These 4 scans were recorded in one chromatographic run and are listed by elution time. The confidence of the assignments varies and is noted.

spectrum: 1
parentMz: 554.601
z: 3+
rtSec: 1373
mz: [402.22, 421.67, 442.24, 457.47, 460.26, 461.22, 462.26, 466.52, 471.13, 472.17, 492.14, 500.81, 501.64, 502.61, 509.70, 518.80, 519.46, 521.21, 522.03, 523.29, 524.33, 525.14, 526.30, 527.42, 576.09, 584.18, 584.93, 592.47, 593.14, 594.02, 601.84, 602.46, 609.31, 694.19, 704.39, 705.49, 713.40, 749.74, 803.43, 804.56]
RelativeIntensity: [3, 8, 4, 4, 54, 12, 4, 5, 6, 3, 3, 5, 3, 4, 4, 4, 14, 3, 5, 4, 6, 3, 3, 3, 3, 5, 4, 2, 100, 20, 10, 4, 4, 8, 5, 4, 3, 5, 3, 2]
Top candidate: QFGNFHKVEDPSEK, probability 0.90
Annotated peaks:
| m/z | ion |
|---|---|
| 460.26 | y4+ |
| 704.39 | y6+ |
| 803.43 | y7+ |
| 601.84 | b10++ |
| 421.67 | b7-NH3++ or b7-H2O++ |
| 694.19 | y12++ or b12++ |
| 461.22 | y4+ 13C |

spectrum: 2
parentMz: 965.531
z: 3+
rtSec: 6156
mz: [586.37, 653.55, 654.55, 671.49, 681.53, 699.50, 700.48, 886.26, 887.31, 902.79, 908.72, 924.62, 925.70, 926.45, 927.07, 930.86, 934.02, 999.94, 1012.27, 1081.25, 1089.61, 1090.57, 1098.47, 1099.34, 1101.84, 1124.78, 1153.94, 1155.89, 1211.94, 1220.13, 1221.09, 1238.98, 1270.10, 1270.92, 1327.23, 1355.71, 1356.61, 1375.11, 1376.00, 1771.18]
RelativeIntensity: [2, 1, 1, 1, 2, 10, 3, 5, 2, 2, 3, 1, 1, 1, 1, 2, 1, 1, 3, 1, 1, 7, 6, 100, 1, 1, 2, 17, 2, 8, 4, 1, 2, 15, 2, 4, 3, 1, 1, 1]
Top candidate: GKGLTEIPTNLPETITEIRLEQNSIK, probability 0.90
Annotated peaks:
| m/z | ion |
|---|---|
| 886.26 | y15++ |
| 1098.47 | y19++ |
| 1220.13 | y21++ |
| 1355.71 | y24++ |
| 586.37 | b6+ |
| 699.50 | b7+ |
| 681.53 | b7-H2O+ |
| 700.48 | b7+ 13C |

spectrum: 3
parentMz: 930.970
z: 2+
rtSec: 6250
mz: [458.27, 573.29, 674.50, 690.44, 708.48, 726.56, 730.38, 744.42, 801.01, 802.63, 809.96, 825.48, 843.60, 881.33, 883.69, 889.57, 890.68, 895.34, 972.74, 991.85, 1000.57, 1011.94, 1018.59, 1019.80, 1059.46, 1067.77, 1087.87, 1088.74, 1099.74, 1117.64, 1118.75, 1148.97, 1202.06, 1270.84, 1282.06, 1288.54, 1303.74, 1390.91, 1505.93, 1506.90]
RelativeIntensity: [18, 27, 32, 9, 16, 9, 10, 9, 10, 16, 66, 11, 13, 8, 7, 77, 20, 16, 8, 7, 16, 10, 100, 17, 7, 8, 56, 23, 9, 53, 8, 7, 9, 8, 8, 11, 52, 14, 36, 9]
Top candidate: unidentified

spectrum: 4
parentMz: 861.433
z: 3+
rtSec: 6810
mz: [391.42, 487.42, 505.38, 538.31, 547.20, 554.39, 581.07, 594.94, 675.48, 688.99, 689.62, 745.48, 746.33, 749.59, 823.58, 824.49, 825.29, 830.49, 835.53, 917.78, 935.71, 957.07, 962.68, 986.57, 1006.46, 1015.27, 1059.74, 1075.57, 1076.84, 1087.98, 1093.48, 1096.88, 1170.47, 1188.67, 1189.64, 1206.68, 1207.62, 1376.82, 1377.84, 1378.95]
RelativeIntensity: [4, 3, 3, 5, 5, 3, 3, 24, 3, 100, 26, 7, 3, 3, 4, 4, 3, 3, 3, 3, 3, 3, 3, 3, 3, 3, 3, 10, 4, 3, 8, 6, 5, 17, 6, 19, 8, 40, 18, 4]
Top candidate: VQC[Carbamidomethyl]VFDVSGTLPPEEASLVYFPK, probability 0.90
Annotated peaks:
| m/z | ion |
|---|---|
| 391.42 | y3+ |
| 554.39 | y4+ |
| 1376.82 | y12+ |
| 688.99 | y12++ |
| 745.48 | y13++ |
| 917.78 | y17++ |
| 487.42 | b4+ |
| 935.71 | b8+ |
| 1093.48 | b10+ |
| 1206.68 | b11+ |
| 1015.27 | b19++ |
| 1096.88 | b20++ |
| 835.53 | y7-H2O+ |
| 1075.57 | b10-H2O+ |
| 1188.67 | b11-H2O+ |
| 594.94 | b11-H2O++ |
| 1189.64 | b11-H2O+ 13C |
| 1207.62 | b11+ 13C |
| 1377.84 | y12+ 13C |

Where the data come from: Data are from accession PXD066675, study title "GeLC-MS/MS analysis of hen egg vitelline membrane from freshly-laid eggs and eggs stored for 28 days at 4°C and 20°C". The biological source of the sample is Gallus gallus. The study asks how the proteome of the hen egg vitelline membrane changes during 28 days of egg storage at 4 °C and at 20 °C. Membranes from freshly laid eggs and from stored eggs were pooled (six pools of four eggs per condition) and analysed by label-free GeLC-MS/MS in technical triplicate. Sample conditions: strain: Lohmann Tradition laying hens; material: egg vitelline membrane; time: 28 days storage; treatment: storage at 20 °C. Digestion: trypsin. The spectra were recorded on LTQ Orbitrap Velos. Fragments were measured at unit resolution, so match them within 0.5 m/z.